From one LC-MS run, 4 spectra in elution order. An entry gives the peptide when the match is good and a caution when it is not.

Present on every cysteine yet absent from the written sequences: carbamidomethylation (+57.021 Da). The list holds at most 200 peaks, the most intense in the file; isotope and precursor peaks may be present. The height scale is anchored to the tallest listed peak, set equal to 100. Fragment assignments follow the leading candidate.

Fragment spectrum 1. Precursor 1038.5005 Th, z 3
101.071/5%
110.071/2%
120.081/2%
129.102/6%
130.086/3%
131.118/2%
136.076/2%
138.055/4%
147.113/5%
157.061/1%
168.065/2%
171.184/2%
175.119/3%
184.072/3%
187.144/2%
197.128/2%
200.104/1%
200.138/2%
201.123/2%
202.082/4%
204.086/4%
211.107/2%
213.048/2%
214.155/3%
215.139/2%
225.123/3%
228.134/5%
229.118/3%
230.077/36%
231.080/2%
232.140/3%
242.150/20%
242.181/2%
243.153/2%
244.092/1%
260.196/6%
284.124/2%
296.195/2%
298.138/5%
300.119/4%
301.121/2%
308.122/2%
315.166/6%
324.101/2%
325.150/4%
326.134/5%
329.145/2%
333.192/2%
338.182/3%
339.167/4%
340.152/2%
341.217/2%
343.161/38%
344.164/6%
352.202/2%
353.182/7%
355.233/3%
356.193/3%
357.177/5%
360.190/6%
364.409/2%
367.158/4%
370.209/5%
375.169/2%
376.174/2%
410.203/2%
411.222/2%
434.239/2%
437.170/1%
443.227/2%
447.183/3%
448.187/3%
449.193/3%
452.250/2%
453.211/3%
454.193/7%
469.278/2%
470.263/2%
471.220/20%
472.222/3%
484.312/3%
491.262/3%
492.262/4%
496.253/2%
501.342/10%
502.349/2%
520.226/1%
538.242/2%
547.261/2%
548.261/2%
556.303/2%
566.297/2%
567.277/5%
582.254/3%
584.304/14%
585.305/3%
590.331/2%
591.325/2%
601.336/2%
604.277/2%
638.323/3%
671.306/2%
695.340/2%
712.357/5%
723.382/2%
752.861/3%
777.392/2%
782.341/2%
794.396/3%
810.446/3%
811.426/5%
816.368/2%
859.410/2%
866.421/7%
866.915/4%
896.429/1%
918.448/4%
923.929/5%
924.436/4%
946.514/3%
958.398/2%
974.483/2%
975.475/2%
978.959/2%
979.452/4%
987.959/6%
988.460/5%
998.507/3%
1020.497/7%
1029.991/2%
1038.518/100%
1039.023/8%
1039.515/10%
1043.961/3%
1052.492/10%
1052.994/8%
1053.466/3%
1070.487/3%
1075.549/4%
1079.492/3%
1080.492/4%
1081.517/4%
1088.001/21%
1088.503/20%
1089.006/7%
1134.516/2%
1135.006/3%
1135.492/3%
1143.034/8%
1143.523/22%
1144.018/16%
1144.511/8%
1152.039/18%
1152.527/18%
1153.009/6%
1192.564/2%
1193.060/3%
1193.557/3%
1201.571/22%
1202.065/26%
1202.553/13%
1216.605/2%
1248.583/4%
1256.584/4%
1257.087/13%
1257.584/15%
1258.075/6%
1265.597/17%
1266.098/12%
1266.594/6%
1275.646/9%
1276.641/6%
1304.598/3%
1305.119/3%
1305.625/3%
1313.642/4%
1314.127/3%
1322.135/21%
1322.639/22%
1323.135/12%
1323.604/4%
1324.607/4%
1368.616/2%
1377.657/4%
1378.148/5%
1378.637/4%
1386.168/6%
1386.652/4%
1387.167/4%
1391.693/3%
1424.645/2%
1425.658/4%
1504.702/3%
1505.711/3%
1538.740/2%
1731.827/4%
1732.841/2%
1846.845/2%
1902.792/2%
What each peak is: y1 = 147.113; y2 = 260.196; y3 2+ = 187.144; y4 = 501.342; y7 = 946.514; y8 = 1075.549; y10 = 1275.646; y10 2+ = 638.323; y12 = 1504.702; y12 2+ = 752.861; y14 = 1731.827; y14 2+ = 866.421; y15 = 1846.845; y15 2+ = 923.929; y16 2+ = 987.959; y17 2+ = 1052.492; y18 2+ = 1088.001; y19 2+ = 1152.039; y20 2+ = 1201.571; y21 2+ = 1265.597; y22 2+ = 1322.135; y23 2+ = 1386.168; b2 = 230.077; b3 = 343.161; b4 = 471.220; b5 = 584.304; b6 = 712.357; b7 = 811.426; y1-H2O = 129.102; y1-NH3 = 130.086; y4-NH3 = 484.312; y16-H2O 2+ = 978.959; y16-NH3 2+ = 979.452; y17-NH3 2+ = 1043.961; y18-NH3 2+ = 1079.492; y19-H2O 2+ = 1143.034; y19-NH3 2+ = 1143.523; y20-H2O 2+ = 1192.564; y21-H2O 2+ = 1256.584; y21-NH3 2+ = 1257.087; y22-NH3 2+ = 1313.642; y23-NH3 2+ = 1377.657; b2-NH3 = 213.048; b3-H2O = 325.150; b3-NH3 = 326.134; b4-H2O = 453.211; b4-NH3 = 454.193; b5-H2O = 566.297; b5-NH3 = 567.277; b6-NH3 = 695.340; b7-NH3 = 794.396; a2 = 202.082; a3 = 315.166; a4 = 443.227; int(QA) = 200.104; int(QV-CO) = 200.138; int(DL-CO) = 201.123; int(LQ-CO) = 214.155; int(QV) = 228.134; int(DL) = 229.118; int(LQ) = 242.150; int(QD) = 244.092; int(QAE) = 329.145; int(LQV) = 341.217; int(LQL) = 355.233; int(QVQ) = 356.193; int(DLQ) = 357.177; int(QLQ) = 370.209; int(QLQV) = 469.278; int(DLQL) = 470.263; imm. Q = 101.071; b2 M+1 = 231.080; int(LQ) M+1 = 243.153; b3 M+1 = 344.164; b4 M+1 = 472.222; y4 M+1 = 502.349; b5 M+1 = 585.305; y14 2+ M+1 = 866.915; y15 2+ M+1 = 924.436; y16 2+ M+1 = 988.460; y17 2+ M+1 = 1052.994; y18 2+ M+1 = 1088.503; y18 2+ M+2 = 1089.006; y19-NH3 2+ M+1 = 1144.018; y19-NH3 2+ M+2 = 1144.511; y20-H2O 2+ M+1 = 1193.060; y20-H2O 2+ M+2 = 1193.557; y20 2+ M+1 = 1202.065; y21-NH3 2+ M+1 = 1257.584; y21-NH3 2+ M+2 = 1258.075; y21 2+ M+1 = 1266.098; y21 2+ M+2 = 1266.594; y10 M+1 = 1276.641; y22 2+ M+1 = 1322.639; y22 2+ M+2 = 1323.135; y23-NH3 2+ M+1 = 1378.148; y12 M+1 = 1505.711; y14 M+1 = 1732.841
Top candidate: NDLQLQVQAEQDNLNDAEERCD(+14.02)QLIK [low, 50%]; else NDLQLQVQAEQDNLNDAEER(+14.02)CDQLIK [very low, 35%]
Same sequence; the site is what is uncertain.
Measured neutral mass: 3112.480 Da

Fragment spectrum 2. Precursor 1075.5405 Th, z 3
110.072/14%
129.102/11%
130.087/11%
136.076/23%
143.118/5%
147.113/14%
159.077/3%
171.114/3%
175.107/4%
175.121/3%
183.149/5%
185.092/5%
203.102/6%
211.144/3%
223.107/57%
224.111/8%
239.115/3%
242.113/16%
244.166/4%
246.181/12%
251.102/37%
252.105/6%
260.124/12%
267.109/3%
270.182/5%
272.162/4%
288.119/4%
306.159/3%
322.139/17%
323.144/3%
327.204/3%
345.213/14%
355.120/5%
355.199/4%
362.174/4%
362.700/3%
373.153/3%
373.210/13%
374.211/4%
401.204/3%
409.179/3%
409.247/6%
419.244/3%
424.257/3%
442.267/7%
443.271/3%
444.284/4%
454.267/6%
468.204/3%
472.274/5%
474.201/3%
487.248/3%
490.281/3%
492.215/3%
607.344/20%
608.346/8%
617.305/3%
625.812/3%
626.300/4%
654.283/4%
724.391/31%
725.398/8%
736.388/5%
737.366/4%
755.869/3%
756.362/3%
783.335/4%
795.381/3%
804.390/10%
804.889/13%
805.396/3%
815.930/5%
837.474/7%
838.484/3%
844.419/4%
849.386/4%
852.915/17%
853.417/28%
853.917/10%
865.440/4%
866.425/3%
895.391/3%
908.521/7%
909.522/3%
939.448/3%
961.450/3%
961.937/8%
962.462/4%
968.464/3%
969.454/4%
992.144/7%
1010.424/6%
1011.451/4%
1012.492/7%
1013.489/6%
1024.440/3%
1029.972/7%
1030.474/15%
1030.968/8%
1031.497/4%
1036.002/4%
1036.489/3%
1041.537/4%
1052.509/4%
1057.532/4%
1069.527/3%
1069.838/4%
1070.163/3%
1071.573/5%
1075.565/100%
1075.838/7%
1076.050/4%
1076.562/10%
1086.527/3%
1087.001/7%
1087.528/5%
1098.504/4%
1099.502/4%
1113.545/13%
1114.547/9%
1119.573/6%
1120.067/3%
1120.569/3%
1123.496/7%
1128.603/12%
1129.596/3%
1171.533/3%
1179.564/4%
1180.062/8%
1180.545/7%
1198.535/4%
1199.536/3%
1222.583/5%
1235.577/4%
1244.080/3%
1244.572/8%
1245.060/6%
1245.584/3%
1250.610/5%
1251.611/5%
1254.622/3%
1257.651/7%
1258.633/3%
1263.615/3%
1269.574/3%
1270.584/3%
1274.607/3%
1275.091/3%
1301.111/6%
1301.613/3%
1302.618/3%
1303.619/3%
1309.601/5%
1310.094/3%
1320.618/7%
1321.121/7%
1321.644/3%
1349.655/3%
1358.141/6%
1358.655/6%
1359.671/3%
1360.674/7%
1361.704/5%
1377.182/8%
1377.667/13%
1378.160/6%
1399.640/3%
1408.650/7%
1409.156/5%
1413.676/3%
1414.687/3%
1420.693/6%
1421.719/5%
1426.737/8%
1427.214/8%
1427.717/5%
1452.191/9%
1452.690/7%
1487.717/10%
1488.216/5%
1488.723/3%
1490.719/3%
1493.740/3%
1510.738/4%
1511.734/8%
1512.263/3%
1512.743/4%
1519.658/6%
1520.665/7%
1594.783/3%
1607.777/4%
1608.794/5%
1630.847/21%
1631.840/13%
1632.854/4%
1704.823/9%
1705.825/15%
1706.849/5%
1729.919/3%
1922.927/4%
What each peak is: y1 = 175.121; y2 = 306.159; y3 = 419.244; y4 = 490.281; y6 = 724.391; y6 2+ = 362.700; y7 = 837.474; y8 = 908.521; y9 = 1071.573; y10 = 1128.603; y11 = 1257.651; y12 = 1420.693; y14 = 1630.847; y14 2+ = 815.930; y15 = 1729.919; y15 2+ = 865.440; y18 2+ = 1041.537; y20 2+ = 1119.573; y24 2+ = 1320.618; y25 2+ = 1377.182; y28 2+ = 1511.734; b2 = 203.102; b3 = 260.124; b4 = 373.210; b5 = 472.274; b16 = 1594.783; y23-NH3 2+ = 1254.622; b2-H2O = 185.092; b3-H2O = 242.113; b4-H2O = 355.199; b5-H2O = 454.267; b10-H2O = 969.454; a2 = 175.107; a4 = 345.213; a5 = 444.284; precursor-H2O 3+ = 1069.527; int(GIV) = 270.182; int(TGI) = 272.162; int(NVPI) = 424.257; imm. H = 110.072; imm. Y = 136.076; b4 M+1 = 374.211; y6 M+1 = 725.398; y7 M+1 = 838.484; y8 M+1 = 909.522; y20 2+ M+1 = 1120.067; y20 2+ M+2 = 1120.569; y24 2+ M+1 = 1321.121; y14 M+1 = 1631.840; y14 M+2 = 1632.854
Top candidate: TTGIVLDS(+27.99)GDGVTHNVPIYEGYALPHAIMR [high, 85%]
Calculated monoisotopic mass: 3223.5972 Da; Mass error: +0.8 ppm; Share of listed intensity explained: 26%; Bonds covered: 20 of 29; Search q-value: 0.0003; Measured neutral mass: 3223.600 Da

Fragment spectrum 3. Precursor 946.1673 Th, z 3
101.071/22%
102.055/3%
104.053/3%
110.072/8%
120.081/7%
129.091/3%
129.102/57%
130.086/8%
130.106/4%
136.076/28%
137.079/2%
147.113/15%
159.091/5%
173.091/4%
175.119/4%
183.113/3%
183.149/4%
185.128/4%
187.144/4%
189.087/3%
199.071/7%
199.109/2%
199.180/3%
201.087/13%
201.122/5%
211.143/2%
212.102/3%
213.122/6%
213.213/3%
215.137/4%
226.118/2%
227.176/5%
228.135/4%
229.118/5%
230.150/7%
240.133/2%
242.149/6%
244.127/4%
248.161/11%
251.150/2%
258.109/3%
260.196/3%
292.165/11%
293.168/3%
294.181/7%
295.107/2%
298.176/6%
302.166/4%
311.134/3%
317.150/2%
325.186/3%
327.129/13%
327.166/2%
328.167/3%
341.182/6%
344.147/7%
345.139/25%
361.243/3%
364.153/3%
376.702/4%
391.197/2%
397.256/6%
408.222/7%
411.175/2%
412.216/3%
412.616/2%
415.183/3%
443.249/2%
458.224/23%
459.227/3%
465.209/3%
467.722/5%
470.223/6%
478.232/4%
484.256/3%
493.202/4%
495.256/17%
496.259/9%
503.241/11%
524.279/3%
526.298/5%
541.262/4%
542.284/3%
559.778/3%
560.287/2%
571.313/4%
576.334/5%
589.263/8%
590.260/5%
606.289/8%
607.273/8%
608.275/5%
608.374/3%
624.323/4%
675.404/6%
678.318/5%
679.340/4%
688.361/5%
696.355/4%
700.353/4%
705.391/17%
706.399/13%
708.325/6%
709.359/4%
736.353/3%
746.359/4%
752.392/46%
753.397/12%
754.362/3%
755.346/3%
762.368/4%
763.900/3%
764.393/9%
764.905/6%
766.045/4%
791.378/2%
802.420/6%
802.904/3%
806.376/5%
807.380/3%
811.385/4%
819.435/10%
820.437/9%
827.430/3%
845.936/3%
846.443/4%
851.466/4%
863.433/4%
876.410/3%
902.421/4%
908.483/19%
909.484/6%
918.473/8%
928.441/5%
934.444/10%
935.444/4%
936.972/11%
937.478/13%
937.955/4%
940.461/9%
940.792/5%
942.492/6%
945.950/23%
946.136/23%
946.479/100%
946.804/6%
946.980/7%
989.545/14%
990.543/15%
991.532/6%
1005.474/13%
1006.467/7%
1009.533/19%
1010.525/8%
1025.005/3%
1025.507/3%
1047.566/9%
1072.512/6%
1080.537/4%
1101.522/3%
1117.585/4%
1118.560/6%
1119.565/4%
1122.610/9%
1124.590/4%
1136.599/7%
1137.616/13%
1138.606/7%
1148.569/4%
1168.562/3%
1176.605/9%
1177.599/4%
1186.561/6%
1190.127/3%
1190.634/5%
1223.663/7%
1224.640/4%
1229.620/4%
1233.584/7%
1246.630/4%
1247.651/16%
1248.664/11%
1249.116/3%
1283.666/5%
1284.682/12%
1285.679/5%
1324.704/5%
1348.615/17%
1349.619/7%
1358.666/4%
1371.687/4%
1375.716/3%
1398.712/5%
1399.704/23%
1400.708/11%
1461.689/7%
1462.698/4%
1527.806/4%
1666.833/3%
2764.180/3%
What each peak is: y1 = 147.113; y2 = 260.196; y3 = 397.256; y4 = 526.298; y6 = 752.392; y6 2+ = 376.702; y7 = 851.466; y8 = 908.483; y9 = 1009.533; y10 = 1122.610; y11 = 1223.663; y12 = 1324.704; y21 2+ = 1190.127; b3 = 345.139; b4 = 458.224; b5 = 571.313; b6 = 700.353; b11 = 1284.682; b12 = 1399.704; y1-H2O = 129.102; y1-NH3 = 130.086; y9-H2O = 991.532; y20-H2O 2+ = 1124.590; b2-H2O = 199.071; b3-H2O = 327.129; a2 = 189.087; a3 = 317.150; int(T(+27.99)VD) = 344.147; int(LDIT) = 443.249; int(PEEH) = 493.202; int(PEEHI) = 606.289; imm. Q = 101.071; imm. E = 102.055; imm. H = 110.072; y1-H2O M+1 = 130.106; b4 M+1 = 459.227; y6 M+1 = 753.397; y8 M+1 = 909.484; y21 2+ M+1 = 1190.634; b11 M+1 = 1285.679; b12 M+1 = 1400.708
Top candidate: DTQLIT(+27.99)VDEKLDITTLTGVPEEHIK [moderate, 80%]
Measured neutral mass: 2835.480 Da

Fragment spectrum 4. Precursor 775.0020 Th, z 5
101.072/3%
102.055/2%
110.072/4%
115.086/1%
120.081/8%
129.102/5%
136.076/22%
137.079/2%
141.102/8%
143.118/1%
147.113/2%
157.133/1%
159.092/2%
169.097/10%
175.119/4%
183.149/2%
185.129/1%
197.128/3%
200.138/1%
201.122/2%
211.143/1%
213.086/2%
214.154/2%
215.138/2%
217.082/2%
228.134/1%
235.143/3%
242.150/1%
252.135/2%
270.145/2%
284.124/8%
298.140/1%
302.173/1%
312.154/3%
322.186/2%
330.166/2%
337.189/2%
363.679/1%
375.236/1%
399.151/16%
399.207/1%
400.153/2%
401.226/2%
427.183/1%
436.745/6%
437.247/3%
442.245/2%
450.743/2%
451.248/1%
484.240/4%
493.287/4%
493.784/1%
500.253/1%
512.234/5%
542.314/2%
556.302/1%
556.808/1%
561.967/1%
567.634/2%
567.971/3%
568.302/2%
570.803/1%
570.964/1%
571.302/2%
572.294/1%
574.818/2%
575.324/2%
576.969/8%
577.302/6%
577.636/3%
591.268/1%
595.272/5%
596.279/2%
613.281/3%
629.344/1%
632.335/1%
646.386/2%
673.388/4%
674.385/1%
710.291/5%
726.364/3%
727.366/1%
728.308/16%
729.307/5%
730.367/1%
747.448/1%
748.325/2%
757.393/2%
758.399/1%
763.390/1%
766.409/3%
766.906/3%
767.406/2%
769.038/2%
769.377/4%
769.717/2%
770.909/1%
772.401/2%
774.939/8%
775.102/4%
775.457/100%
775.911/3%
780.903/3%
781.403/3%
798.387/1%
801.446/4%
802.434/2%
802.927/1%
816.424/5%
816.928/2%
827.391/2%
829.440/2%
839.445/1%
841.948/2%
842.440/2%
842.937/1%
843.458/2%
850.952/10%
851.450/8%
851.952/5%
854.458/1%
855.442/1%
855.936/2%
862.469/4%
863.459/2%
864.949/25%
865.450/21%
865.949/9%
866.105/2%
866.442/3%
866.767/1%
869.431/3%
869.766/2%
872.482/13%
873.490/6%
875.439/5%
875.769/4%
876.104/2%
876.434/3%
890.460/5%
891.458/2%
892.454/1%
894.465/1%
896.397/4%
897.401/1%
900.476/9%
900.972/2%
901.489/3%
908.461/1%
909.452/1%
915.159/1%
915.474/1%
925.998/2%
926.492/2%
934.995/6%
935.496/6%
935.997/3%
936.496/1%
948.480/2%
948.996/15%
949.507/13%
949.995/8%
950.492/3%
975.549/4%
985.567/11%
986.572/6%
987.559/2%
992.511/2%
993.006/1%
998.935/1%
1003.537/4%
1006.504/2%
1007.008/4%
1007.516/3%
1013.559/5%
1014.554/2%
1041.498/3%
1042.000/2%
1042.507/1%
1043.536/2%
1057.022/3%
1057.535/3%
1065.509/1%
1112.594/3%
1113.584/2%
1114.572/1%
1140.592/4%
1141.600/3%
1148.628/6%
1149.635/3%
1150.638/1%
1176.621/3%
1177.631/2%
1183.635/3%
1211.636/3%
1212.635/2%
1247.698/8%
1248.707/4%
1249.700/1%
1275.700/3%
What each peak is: y1 = 175.119; y5 2+ = 302.173; y8 = 890.460; y9 = 1003.537; y10 = 1140.592; y10 2+ = 570.803; y11 = 1211.636; y14 2+ = 780.903; y15 2+ = 816.424; y16 2+ = 864.949; y16 3+ = 576.969; y18 2+ = 948.996; y19 2+ = 1006.504; y20 2+ = 1057.022; y25 3+ = 875.439; y26 3+ = 908.461; b7 = 673.388; b8 = 801.446; b8 2+ = 401.226; b9 = 872.482; b9 2+ = 436.745; b10 = 985.567; b10 2+ = 493.287; b11 = 1148.628; b11 2+ = 574.818; b12 = 1247.698; y16-H2O 2+ = 855.936; b2-NH3 = 169.097; b5-H2O 2+ = 235.143; b6-H2O = 556.302; b15-NH3 2+ = 757.393; int(AI-CO) = 157.133; int(AI) = 185.129; int(VP) = 197.128; int(VQ-CO) = 200.138; int(SI) = 201.122; int(DP) = 213.086; int(IT) = 215.138; int(TD) = 217.082; int(VQ) = 228.134; int(PAT-H2O) = 252.135; int(PAT) = 270.145; int(PAD) = 284.124; int(DLT-H2O) = 312.154; int(AHL) = 322.186; int(DLT) = 330.166; int(PAPA) = 337.189; int(PADD) = 399.151; int(PADDL) = 512.234; int(PADDLT) = 613.281; imm. Q = 101.072; imm. H = 110.072; imm. F = 120.081; imm. Y = 136.076; imm. Y M+1 = 137.079; int(PADD) M+1 = 400.153; b9 2+ M+1 = 437.247; b10 2+ M+1 = 493.784; b11 2+ M+1 = 575.324; y16 3+ M+1 = 577.302; y16 3+ M+2 = 577.636; b7 M+1 = 674.385; y14 2+ M+1 = 781.403; y15 2+ M+1 = 816.928; y16 2+ M+1 = 865.450; y16 2+ M+2 = 865.949; b9 M+1 = 873.490; y25 3+ M+1 = 875.769; y25 3+ M+2 = 876.104; y25 3+ M+3 = 876.434; y8 M+1 = 891.458; y8 M+2 = 892.454; b10 M+1 = 986.572; y19 2+ M+1 = 1007.008; y19 2+ M+2 = 1007.516; y10 M+1 = 1141.600; b11 M+1 = 1149.635; b11 M+2 = 1150.638; y11 M+1 = 1212.635; b12 M+1 = 1248.707; b12 M+2 = 1249.700
Top candidate: KGSITSVQAIYVPADDLTDPAPATTFAHLDATTVLS(+27.99)R [very low, 25%]; else KGSITSVQAIYVPADDLTDPAPAT(+27.99)TFAHLDATTVLSR [very low, 15%]; else KGSITSVQAIYVPADDLTDPAPATT(+27.99)FAHLDATTVLSR [very low, 15%]; else KGSITSVQAIYVPADDLTDPAPATTFAHLDATT(+27.99)VLSR [very low, 15%]
Same sequence; the site is what is uncertain.
Measured neutral mass: 3869.974 Da

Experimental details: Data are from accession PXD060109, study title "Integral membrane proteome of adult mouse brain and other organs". This one is from Mus musculus. Sample details: genotype: wild type; material: heart; extract: integral membrane fraction (carbonate-extracted); time: adult. Enzyme used for proteolysis: trypsin.